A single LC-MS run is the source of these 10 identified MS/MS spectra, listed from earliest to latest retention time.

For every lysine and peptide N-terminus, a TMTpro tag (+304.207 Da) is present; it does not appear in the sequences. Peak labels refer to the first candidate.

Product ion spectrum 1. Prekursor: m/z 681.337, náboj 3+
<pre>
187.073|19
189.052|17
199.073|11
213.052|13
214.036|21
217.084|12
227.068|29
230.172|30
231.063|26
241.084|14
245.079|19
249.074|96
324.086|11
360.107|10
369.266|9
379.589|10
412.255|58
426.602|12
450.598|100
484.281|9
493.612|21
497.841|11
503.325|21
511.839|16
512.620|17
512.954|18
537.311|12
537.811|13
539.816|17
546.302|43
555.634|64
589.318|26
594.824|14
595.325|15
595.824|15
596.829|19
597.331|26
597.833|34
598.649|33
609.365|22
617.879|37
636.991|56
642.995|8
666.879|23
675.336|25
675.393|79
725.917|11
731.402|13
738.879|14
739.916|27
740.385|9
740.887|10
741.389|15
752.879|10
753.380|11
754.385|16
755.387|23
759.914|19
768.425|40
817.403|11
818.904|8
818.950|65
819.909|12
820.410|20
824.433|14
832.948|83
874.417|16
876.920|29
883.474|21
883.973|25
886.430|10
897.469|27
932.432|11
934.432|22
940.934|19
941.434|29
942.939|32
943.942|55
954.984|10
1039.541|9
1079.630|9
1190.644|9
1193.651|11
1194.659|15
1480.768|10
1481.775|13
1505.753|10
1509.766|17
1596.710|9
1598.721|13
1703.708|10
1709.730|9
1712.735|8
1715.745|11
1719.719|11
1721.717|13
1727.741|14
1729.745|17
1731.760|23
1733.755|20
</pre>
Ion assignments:
- y2, 249.074
- b1²⁺, 369.266
- b3²⁺, 511.839
- b5²⁺, 617.879
- b6²⁺, 675.393
- b7²⁺, 739.916
- b8²⁺, 768.425
- b9²⁺, 832.948
- b10²⁺, 897.469
- b11²⁺, 954.984
- y2-H2O, 231.063
- y3-H2O, 360.107
- b3-NH3²⁺, 503.325
- b5-NH3²⁺, 609.365
- b6-NH3²⁺, 666.879
- b7-NH3²⁺, 731.402
- b8-NH3²⁺, 759.914
- b9-NH3²⁺, 824.433
- precursor-H2O³⁺, 675.336
Assignment: KREPDDEGEEDD, probability 99%
Formula: C71[13C]14H134N18[15N]4O35; Backbone bonds with an ion: 9 of 11

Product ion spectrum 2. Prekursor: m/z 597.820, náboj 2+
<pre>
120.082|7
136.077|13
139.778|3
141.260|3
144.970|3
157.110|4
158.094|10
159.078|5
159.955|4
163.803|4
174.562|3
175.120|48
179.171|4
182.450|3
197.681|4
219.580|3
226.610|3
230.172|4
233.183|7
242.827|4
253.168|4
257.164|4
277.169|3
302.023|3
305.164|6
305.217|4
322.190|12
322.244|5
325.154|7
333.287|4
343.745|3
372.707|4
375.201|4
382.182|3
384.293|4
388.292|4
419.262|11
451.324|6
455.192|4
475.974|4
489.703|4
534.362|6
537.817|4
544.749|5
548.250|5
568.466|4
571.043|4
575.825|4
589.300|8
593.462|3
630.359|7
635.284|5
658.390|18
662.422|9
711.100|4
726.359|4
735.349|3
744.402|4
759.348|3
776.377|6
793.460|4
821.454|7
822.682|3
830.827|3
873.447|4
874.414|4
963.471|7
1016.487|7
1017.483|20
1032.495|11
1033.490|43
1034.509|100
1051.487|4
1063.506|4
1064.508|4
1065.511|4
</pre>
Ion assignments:
- y1, 175.120
- y2, 322.190
- y6, 776.377
- b1, 419.262
- b3, 630.359
- b4, 744.402
- b5, 873.447
- y1-H2O, 157.110
- y1-NH3, 158.094
- y2-NH3, 305.164
- y4-NH3, 548.250
- y6-NH3, 759.348
- precursor-NH3²⁺, 589.300
- internal PNNE, 455.192
- imm F, 120.082
- cleaved tag, 305.217
Assignment: NPNNEFR, probability 98%
Formula: C45[13C]7H80N14[15N]2O16; Backbone bonds with an ion: 5 of 6

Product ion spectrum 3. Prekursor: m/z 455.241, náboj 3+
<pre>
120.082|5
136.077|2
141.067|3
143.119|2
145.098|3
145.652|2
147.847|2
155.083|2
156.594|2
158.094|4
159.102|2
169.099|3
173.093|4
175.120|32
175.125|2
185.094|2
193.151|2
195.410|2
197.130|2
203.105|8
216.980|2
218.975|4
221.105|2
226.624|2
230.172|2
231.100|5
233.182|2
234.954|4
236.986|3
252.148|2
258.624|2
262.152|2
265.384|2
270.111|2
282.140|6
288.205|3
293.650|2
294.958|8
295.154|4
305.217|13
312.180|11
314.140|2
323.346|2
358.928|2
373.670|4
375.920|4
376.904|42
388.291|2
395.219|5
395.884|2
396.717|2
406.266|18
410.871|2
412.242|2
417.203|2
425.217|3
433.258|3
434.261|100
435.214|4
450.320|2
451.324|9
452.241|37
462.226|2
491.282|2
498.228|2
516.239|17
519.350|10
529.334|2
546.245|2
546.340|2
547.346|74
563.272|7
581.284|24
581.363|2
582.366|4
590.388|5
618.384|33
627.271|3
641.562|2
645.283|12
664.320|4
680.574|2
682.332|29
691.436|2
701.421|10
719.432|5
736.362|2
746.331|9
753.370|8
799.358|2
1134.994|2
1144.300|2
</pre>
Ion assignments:
- y1, 175.120
- y2, 312.180
- y2²⁺, 156.594
- y4, 516.239
- y4²⁺, 258.624
- y5, 645.283
- y6, 746.331
- y6²⁺, 373.670
- b1, 434.261
- b2, 547.346
- b3, 618.384
- b4, 719.432
- y1-NH3, 158.094
- y2-NH3, 295.154
- y3-CH4SO, 395.219
- y4-CH4SO, 452.241
- y4-H2O, 498.228
- y4-CH4SO²⁺, 226.624
- y5-CH4SO, 581.284
- y5-H2O, 627.271
- y5-H2O²⁺, 314.140
- y6-CH4SO, 682.332
- y7-CH4SO, 753.370
- y7-H2O, 799.358
- b2-H2O, 529.334
- b4-H2O, 701.421
- a1, 406.266
- a2, 519.350
- a3, 590.388
- a4, 691.436
- internal AT-CO, 145.098
- internal AT-H2O, 155.083
- internal AT, 173.093
- internal TE-CO, 203.105
- internal TE, 231.100
- cleaved tag, 305.217
Assignment: ELATEGM(+15.99)HR, probability 99%
Formula: C50[13C]7H95N15[15N]2O19S; Backbone bonds with an ion: 7 of 8

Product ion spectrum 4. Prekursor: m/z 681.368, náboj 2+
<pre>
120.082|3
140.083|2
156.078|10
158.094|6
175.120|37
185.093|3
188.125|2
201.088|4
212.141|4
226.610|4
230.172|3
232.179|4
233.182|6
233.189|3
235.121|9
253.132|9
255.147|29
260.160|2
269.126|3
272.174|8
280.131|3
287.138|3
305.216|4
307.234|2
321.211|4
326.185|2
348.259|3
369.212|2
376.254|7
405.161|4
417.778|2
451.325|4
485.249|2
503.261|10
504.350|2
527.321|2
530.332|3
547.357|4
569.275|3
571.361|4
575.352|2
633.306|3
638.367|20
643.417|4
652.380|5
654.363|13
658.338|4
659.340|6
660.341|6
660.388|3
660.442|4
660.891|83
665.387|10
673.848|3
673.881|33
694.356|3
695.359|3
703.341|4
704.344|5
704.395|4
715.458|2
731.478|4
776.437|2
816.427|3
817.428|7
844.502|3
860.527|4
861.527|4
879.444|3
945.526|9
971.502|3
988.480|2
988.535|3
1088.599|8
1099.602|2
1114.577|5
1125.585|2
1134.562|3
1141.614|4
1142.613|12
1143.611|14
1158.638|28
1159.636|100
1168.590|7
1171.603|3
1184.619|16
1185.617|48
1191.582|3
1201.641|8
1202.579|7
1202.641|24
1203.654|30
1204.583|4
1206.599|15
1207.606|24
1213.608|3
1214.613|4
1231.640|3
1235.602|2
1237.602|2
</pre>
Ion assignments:
- y1, 175.120
- y2, 272.174
- y6, 658.338
- b1, 376.254
- b3, 575.352
- b4, 704.395
- y1-NH3, 158.094
- y2-NH3, 255.147
- a1, 348.259
- a3, 547.357
- cleaved tag, 305.216
Assignment: AAQEAPSMPR, probability 90%
Formula: C51[13C]7H97N15[15N]2O18S; Backbone bonds with an ion: 5 of 9

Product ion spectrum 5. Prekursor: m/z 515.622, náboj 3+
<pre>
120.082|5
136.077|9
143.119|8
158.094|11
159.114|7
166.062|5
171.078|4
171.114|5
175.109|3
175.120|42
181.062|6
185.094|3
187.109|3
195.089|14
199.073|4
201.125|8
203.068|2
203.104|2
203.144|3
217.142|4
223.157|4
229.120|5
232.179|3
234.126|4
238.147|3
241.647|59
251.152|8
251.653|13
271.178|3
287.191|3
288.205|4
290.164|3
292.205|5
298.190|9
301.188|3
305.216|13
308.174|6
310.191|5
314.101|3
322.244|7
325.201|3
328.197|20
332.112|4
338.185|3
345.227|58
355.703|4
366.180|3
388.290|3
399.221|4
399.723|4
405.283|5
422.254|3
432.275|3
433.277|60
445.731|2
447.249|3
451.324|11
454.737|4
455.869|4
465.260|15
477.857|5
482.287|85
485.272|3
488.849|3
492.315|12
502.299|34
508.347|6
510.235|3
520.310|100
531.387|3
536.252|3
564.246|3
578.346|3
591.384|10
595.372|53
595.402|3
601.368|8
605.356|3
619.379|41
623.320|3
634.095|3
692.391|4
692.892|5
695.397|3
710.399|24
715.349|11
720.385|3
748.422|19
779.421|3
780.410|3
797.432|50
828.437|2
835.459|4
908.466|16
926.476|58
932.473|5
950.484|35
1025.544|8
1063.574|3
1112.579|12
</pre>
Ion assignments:
- y1, 175.120
- y2, 288.205
- y3, 345.227
- y4, 482.287
- y4²⁺, 241.647
- y5, 595.372
- y5²⁺, 298.190
- y6, 710.399
- y6²⁺, 355.703
- y7, 797.432
- y7²⁺, 399.221
- y8, 926.476
- y9, 1025.544
- y10, 1112.579
- b1, 433.277
- b2, 520.310
- b3, 619.379
- b4, 748.422
- b5, 835.459
- b6, 950.484
- b7, 1063.574
- y1-NH3, 158.094
- y2-NH3, 271.178
- y3-NH3, 328.197
- y4-NH3, 465.260
- y5-NH3, 578.346
- y6-H2O, 692.391
- y7-H2O, 779.421
- y7-NH3, 780.410
- y8-H2O, 908.466
- y8-H2O²⁺, 454.737
- b2-H2O, 502.299
- b3-H2O, 601.368
- b6-H2O, 932.473
- a1, 405.283
- a2, 492.315
- a3, 591.384
- internal GL-CO, 143.119
- internal SV-CO, 159.114
- internal GL, 171.114
- internal SV, 187.109
- internal HG, 195.089
- internal VE-CO, 201.125
- internal SD, 203.068
- internal IH-CO, 223.157
- internal VE, 229.120
- internal IH, 251.152
- internal IHG, 308.174
- internal ESD-H2O, 314.101
- internal ESD, 332.112
- internal DIH, 366.180
- cleaved tag, 305.216
Assignment: QSVESDIHGLR, probability 99%
Formula: C59[13C]7H110N18[15N]2O22; Backbone bonds with an ion: 10 of 10

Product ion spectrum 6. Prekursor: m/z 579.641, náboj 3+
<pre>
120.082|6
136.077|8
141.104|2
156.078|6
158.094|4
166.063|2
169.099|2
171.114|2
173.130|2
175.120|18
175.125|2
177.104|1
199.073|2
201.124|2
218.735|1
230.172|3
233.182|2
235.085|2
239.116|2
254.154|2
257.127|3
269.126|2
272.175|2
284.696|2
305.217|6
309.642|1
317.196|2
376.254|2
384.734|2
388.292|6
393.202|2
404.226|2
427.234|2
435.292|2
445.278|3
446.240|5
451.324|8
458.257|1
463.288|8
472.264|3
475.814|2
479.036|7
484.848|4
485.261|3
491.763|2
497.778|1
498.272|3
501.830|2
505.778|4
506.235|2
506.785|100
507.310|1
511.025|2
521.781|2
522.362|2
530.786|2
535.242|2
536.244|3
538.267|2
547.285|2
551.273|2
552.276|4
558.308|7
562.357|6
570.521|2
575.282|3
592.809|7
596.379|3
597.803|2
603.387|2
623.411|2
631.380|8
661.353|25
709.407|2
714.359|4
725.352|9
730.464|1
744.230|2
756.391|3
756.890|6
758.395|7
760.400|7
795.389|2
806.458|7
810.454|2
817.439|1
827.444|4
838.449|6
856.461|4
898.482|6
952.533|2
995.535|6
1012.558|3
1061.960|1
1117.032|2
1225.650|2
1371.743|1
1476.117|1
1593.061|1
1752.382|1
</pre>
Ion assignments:
- y1, 175.120
- y4, 446.240
- y5, 575.282
- y8²⁺, 458.257
- y9, 1012.558
- y9²⁺, 506.785
- b2, 463.288
- b4, 725.352
- y1-NH3, 158.094
- y6-NH3, 714.359
- y7-NH3, 827.444
- y8-NH3, 898.482
- y9-NH3, 995.535
- y9-H2O²⁺, 497.778
- y9-NH3²⁺, 498.272
- b2-H2O, 445.278
- b4-CH4SO, 661.353
- a2, 435.292
- precursor-CH4SO³⁺, 558.308
- internal PA-CO, 141.104
- internal PA, 169.099
- cleaved tag, 305.217
Assignment: GTM(+15.99)DPALREAAER, probability 99%
Formula: C65[13C]7H122N20[15N]2O25S; Backbone bonds with an ion: 6 of 12

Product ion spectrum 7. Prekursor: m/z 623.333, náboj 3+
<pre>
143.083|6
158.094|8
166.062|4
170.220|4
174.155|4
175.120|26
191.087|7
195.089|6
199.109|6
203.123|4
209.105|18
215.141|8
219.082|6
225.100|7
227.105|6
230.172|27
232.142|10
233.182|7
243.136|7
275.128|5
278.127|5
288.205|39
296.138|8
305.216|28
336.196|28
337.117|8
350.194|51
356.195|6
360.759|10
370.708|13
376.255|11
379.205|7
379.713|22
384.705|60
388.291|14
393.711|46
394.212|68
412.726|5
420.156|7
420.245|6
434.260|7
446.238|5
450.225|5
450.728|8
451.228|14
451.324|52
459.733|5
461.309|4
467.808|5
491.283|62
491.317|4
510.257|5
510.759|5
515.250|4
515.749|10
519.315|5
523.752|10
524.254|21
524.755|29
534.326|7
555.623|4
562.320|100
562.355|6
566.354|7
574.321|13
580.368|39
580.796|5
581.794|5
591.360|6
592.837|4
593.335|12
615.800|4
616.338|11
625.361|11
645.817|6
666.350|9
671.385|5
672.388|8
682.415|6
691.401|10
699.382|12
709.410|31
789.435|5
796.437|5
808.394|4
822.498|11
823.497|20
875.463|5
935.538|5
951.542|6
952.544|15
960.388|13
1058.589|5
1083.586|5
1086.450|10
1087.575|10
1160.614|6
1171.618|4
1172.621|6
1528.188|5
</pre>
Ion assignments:
- y1, 451.324
- y2, 580.368
- y3, 709.410
- y4, 822.498
- y5, 951.542
- b1, 376.255
- b2, 491.283
- b3, 562.320
- b4, 699.382
- b4²⁺, 350.194
- b5²⁺, 393.711
- b7²⁺, 523.752
- y2-H2O, 562.355
- y3-H2O, 691.401
- b5-H2O²⁺, 384.705
- b6-H2O²⁺, 450.225
- a3, 534.326
- a4, 671.385
- internal AHS-H2O, 278.127
- internal AHS, 296.138
- cleaved tag, 305.216
Assignment: ADAHSMELEEK, probability 99%
Formula: C67[13C]14H132N16[15N]4O27S; Backbone bonds with an ion: 10 of 10

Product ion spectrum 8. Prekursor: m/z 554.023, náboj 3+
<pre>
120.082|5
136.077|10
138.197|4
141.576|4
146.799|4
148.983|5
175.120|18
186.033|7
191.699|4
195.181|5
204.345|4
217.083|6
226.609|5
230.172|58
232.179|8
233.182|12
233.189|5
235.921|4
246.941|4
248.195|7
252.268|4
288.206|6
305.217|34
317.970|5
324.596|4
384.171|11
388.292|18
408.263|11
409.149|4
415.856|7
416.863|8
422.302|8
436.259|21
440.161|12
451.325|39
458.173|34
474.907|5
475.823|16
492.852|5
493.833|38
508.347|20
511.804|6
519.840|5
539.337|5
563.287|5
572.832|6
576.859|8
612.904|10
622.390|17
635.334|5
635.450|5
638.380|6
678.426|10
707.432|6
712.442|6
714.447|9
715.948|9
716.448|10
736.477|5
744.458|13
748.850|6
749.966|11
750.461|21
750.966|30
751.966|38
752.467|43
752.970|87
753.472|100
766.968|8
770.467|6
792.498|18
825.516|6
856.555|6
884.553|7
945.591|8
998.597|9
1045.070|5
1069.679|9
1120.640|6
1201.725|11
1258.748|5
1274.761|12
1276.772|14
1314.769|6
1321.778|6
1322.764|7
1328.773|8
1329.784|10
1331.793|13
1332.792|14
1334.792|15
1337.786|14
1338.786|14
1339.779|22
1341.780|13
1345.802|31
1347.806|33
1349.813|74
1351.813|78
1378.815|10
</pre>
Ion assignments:
- y1, 451.325
- y2, 508.347
- y3, 622.390
- y5, 792.498
- y6²⁺, 612.904
- b1, 436.259
- b4²⁺, 519.840
- b5²⁺, 576.859
- a1, 408.263
- cleaved tag, 305.217
Assignment: MKGLNGK, probability 90%
Formula: C55[13C]21H133N13[15N]6O18S; Backbone bonds with an ion: 5 of 6

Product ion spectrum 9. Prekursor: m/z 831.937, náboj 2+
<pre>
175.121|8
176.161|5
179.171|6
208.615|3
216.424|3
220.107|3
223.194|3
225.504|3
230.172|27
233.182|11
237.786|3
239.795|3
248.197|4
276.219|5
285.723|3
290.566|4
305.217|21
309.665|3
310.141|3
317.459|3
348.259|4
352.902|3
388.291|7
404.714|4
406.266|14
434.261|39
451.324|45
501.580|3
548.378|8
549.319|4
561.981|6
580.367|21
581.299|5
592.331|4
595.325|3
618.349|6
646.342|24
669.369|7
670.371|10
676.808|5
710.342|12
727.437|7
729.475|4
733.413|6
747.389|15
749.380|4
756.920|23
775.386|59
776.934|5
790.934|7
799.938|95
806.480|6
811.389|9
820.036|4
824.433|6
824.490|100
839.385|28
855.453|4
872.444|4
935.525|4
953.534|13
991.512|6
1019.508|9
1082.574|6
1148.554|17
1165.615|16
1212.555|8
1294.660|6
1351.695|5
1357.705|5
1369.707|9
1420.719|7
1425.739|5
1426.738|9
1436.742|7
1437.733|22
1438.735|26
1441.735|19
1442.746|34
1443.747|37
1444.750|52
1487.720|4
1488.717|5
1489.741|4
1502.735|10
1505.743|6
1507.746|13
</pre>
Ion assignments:
- y1, 451.324
- y2, 580.367
- y3, 727.437
- y4, 824.490
- y5, 953.534
- y6, 1082.574
- b1, 434.261
- b2, 581.299
- b3, 710.342
- b4, 839.385
- b7, 1212.555
- y4-H2O, 806.480
- y5-H2O, 935.525
- y7-CH4SO, 1165.615
- b3-CH4SO, 646.342
- b4-CH4SO, 775.386
- b5-CH4SO, 872.444
- b6-CH4SO, 1019.508
- b7-CH4SO, 1148.554
- a1, 406.266
- a4, 811.389
- precursor-CH4SO²⁺, 799.938
- cleaved tag, 305.217
Assignment: EM(+15.99)EEPFEK, probability 99%
Formula: C61[13C]14H117N11[15N]4O24S; Backbone bonds with an ion: 7 of 7

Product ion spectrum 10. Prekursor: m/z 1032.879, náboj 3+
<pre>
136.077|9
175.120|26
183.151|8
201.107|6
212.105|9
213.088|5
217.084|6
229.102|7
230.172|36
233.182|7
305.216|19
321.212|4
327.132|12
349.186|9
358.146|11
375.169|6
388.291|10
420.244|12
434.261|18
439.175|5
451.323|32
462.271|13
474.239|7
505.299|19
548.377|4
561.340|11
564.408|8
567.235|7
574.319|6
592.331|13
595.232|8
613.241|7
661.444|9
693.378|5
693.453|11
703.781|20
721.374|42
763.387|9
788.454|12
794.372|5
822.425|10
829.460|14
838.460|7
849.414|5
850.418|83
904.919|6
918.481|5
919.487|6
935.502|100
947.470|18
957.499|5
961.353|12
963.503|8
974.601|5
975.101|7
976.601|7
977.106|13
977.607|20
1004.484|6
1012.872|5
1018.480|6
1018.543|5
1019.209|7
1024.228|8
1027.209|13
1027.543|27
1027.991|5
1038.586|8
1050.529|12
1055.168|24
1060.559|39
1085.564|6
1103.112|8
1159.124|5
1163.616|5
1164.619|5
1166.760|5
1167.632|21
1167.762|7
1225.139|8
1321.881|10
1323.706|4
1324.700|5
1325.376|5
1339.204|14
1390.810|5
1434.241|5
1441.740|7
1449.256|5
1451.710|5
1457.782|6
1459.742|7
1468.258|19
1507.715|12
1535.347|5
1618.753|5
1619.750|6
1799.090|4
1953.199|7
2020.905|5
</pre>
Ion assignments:
- y1, 175.120
- y8, 829.460
- y10, 1390.810
- y15²⁺, 1038.586
- y16²⁺, 1103.112
- y17²⁺, 1167.632
- y18²⁺, 1225.139
- y20²⁺, 1339.204
- b1, 420.244
- b4, 763.387
- y17-NH3²⁺, 1159.124
- precursor-NH3³⁺, 1027.209
- cleaved tag, 305.216
- precursor-NH3³⁺ isotope, 1027.543
Assignment: DVEDEETWIREKEPIAASTNR, probability 90%
Formula: C121[13C]14H216N32[15N]4O46; Backbone bonds with an ion: 8 of 20

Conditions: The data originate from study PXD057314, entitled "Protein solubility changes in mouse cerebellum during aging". The biological material was derived from Mus musculus. Tissue fractions separated on short gels, in-gel trypsin digestion, TMT 18-plex labelling, pooling, basic pH RP offline fractionation, then nano C18 RP LC-MS/MS (90 min) on Orbitrap Exploris 480 in data-dependent HCD mode. The sample: run type: fraction series; material: cerebellum; fraction: 42. Protease used: trypsin. Note that the data were acquired on Orbitrap Exploris 480 with HCD fragmentation.